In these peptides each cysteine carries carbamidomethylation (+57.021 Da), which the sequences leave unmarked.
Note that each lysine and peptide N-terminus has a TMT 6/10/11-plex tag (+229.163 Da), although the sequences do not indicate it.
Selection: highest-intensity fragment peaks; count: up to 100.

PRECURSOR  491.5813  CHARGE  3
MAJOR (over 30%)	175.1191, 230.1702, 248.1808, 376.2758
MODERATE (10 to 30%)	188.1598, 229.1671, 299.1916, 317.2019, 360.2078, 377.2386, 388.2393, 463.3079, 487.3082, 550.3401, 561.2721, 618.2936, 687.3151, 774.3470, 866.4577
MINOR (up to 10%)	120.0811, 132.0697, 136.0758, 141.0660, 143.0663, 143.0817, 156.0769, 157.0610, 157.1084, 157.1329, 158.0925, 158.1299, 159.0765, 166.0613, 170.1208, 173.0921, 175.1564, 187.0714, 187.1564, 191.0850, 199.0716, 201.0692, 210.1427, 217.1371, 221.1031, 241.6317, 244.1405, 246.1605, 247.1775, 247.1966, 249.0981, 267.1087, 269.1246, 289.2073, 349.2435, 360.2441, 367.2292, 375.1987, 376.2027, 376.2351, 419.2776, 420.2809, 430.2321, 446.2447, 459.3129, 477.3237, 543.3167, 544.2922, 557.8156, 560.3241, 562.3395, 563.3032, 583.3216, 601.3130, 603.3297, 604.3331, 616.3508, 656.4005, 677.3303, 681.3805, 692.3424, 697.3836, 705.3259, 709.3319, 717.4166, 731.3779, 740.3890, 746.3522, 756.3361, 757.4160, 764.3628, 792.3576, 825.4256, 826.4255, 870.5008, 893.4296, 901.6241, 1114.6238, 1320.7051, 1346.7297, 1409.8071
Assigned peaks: [(230.17, "whole tag"), (289.21, "a1"), (317.20, "b1"), (376.28, "y1"), (446.24, "b2"), (463.31, "y2"), (550.34, "y3"), (561.27, "b3"), (618.29, "b4"), (677.33, "a5"), (681.38, "y4"), (687.32, "b5-H2O"), (705.33, "b5"), (764.36, "a6"), (774.35, "b6-H2O"), (792.36, "b6")]
Leading candidate: SEDGSSMSSK - almost certain
PTMs: only the fixed ones
Calculated mass: 1471.7230 Da
Precursor error: -0.6 ppm
Share of listed intensity explained: 36%
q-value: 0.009
Observed mass: 1471.722 Da
Stretches of unproven order: none

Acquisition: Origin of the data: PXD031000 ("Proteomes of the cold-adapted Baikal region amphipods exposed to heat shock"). Recorded for this sample: organism: Eulimnogammarus verrucosus; material: whole body; mixed conditions: heat shock (24.6 °C, 24 h), control 6 °C before and after exposition, pooled reference. Protease for the digest: trypsin. The experiment used Q Exactive as its mass spectrometer. Fragments with a clear isotope pattern were recalculated as singly charged ions.